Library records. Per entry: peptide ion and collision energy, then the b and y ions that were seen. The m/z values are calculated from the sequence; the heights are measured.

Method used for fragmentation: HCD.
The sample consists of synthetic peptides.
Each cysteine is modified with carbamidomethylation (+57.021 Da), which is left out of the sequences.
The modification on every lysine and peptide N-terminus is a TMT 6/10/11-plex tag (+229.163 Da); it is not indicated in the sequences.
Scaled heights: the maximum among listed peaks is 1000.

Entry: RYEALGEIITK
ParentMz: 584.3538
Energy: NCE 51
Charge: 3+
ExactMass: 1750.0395
193.6393 220 "b1++"
339.6923 600 "b3++"
375.2108 230 "b4++"
376.2757 570 "y1"
386.2713 260 "b1"
431.7528 100 "b5++"
460.2636 160 "b6++"
477.3234 1000 "y2"
524.7849 160 "b7++"
549.3347 60 "b2"
590.4075 260 "y3"
678.3773 370 "b3"
703.4915 30 "y4"
749.4144 160 "b4"
862.4984 70 "b5"
919.5199 190 "b6"
1048.5625 190 "b7"

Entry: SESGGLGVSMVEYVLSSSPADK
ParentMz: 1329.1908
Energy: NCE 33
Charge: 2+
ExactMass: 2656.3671
317.2022 80 "b1"
376.2757 1000 "y1"
446.2448 200 "b2"
491.3027 180 "y2"
533.2769 110 "b3"
590.2983 70 "b4"
647.3198 140 "b5"
659.3926 850 "y4"
746.4246 340 "y5"
760.4039 260 "b6"
817.4253 270 "b7"
833.4566 300 "y6"
916.4937 480 "b8"
920.4886 560 "y7"
1003.5258 190 "b9"
1033.5728 500 "y8"
1106.5720 40 "y20++"
1132.6411 210 "y9"
1134.5663 200 "b10"
1233.6346 260 "b11"
1295.7045 190 "y10"
1362.6772 300 "b12"
1424.7471 170 "y11"
1523.8154 80 "y12"
1525.7406 150 "b13"
1624.8090 180 "b14"
1654.8560 40 "y13"
1737.8931 110 "b15"
1741.8879 90 "y14"
1824.9250 30 "b16"

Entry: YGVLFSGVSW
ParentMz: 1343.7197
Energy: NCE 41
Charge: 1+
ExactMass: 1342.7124
205.0972 30 "y1"
292.1292 40 "y2"
393.2336 340 "b1"
450.2550 1000 "b2"
549.3234 790 "b3"
662.4075 320 "b4"
809.4759 100 "b5"
896.5079 60 "b6"
953.5294 40 "b7"

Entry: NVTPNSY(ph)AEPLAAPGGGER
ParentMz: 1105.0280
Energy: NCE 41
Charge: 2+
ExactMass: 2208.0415
175.1190 210 "y1"
304.1616 30 "y2"
344.2131 1000 "b1"
361.1830 40 "y3"
418.2045 60 "y4"
443.2816 540 "b2"
475.2259 40 "y5"
544.3292 420 "b3"
572.2787 440 "y6"
643.3158 160 "y7"
714.3529 120 "y8"
755.4249 70 "b5"
827.4370 30 "y9"
842.4570 50 "b6"
924.4897 460 "y10"
1053.5323 40 "y11"
1085.4866 20 "b7"
1124.5695 40 "y12"
1156.5237 20 "b8"
1285.5663 30 "b9"
1454.6311 20 "y14"
1665.7268 20 "y16"

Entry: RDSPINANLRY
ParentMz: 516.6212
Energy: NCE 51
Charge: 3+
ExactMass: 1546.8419
182.0812 50 "y1"
193.6393 400 "b1++"
251.1528 1000 "b2++"
294.6688 290 "b3++"
338.1823 110 "y2"
343.1952 170 "b4++"
386.2713 70 "b1"
399.7372 190 "b5++"
451.2664 90 "y3"
456.7587 660 "b6++"
492.2772 50 "b7++"
501.2982 130 "b2"
549.2987 60 "b8++"
565.3093 70 "y4"
588.3303 160 "b3"
636.3464 100 "y5"
685.3831 50 "b4"
750.3893 130 "y6"
798.4671 80 "b5"
863.4734 30 "y7"
912.5101 80 "b6"
960.5261 30 "y8"
1047.5582 20 "y9"

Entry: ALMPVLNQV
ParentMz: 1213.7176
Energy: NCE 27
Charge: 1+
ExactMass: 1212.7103
246.1448 20 "y2"
301.2073 80 "b1"
360.1878 30 "y3"
414.2914 300 "b2"
473.2718 30 "y4"
545.3318 1000 "b3"
642.3846 70 "b4"
669.3930 480 "y6"
741.4531 500 "b5"
800.4335 100 "y7"
854.5371 450 "b6"
913.5176 40 "y8"
968.5800 270 "b7"
1096.6387 300 "b8"